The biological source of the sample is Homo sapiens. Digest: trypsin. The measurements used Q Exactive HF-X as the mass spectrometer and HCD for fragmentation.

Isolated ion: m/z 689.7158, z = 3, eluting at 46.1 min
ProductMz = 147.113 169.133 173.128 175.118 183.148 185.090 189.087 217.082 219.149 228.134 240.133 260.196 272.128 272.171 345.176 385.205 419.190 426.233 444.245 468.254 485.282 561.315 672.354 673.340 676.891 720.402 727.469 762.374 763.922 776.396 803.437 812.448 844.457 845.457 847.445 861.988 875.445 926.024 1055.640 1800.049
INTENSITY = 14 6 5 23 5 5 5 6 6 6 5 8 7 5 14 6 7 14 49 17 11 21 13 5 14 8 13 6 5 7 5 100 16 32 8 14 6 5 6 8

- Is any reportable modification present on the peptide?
  None.

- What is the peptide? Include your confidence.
  SEKVPSSPAEAEKGPSLLLK
Conf.: 99%

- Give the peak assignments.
  147.113 (y1) | 260.196 (y2) | 727.469 (y7) | 1055.640 (y10) | 676.891 (y13++) | 720.402 (y14++) | 763.922 (y15++) | 812.448 (y16++) | 861.988 (y17++) | 926.024 (y18++) | 217.082 (b2) | 345.176 (b3) | 444.245 (b4) | 803.437 (y16-H2O++) | 426.233 (b4-H2O) | 189.087 (a2) | 185.090 (internal-PS)

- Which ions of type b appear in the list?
  b2, b3 and b4.

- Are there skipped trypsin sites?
  n = 2; after K3 and K13.